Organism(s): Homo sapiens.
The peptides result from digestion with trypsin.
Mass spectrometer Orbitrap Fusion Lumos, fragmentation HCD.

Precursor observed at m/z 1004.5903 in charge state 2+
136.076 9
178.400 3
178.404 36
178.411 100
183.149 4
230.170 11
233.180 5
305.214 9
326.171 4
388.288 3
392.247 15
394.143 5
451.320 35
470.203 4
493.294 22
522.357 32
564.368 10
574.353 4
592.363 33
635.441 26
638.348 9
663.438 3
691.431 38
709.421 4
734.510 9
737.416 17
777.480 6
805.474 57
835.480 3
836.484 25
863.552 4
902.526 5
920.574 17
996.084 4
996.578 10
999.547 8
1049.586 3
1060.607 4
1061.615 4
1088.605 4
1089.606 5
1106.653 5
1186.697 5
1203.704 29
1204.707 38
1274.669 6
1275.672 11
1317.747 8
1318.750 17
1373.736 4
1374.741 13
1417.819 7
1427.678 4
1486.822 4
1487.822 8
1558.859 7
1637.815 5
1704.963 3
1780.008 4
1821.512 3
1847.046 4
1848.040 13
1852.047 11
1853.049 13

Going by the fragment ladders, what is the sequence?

Converting the precursor at m/z 1004.5903 (2+) to neutral mass gives 2007.166 Da.

Stepping through the y ions from the C-terminus, beginning from water plus a proton (19.018):
y1 451.320: +432.302 = K(+304.21)
y2 522.357: +71.037 = A
y3 635.441: +113.084 = L/I
y4 734.510: +99.069 = V
y5 863.552: +129.042 = E
y6 920.574: +57.022 = G
y7 1106.653: +186.079 = W
y8 1203.704: +97.051 = P
y9 1317.747: +114.043 = N
Taking the last y ion from MH+ leaves 690.43 = an unassigned stretch

The b series is read from the N-terminus and starts from a proton (1.007):
b1 392.247: +391.240 = S with the terminal +304.21
b2 493.294: +101.047 = T
b3 592.363: +99.069 = V
b4 691.431: +99.068 = V
b5 805.474: +114.043 = N
b6 902.526: +97.052 = P
b7 1088.605: +186.079 = W
b 1274.669: +186.064 = maybe W, or A + D, or E + G; order not shown
b 1373.736: +99.067 = V
b 1486.822: +113.086 = L/I
Difference between MH+ less water and the last b ion: 503.34 = maybe A + K(+304.21); order not shown

The spectrum is assigned to [TMTpro]-STVVNPWGEVLAK[TMTpro], calculated mass 2007.165 Da. The masses do not tell L from I, so that choice is not read from the ladders.

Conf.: 99%
Ion assignments: 305.214 is intact tag, 392.247 is b(1), 451.320 is y(1), 470.203 is int(PWGE), 493.294 is b(2), 522.357 is y(2), 564.368 is a(3), 574.353 is b(3)-18, 592.363 is b(3), 635.441 is y(3), 663.438 is a(4), 691.431 is b(4), 734.510 is y(4), 777.480 is a(5), 805.474 is b(5), 863.552 is y(5), 902.526 is b(6), 920.574 is y(6), 996.084 is precursor-17(2+), 996.578 is precursor-17(2+) M+1, 1060.607 is a(7), 1061.615 is a(7) M+1, 1088.605 is b(7), 1089.606 is b(7) M+1, 1106.653 is y(7), 1203.704 is y(8), 1204.707 is y(8) M+1, 1274.669 is b(9), 1317.747 is y(9), 1373.736 is b(10), 1486.822 is b(11)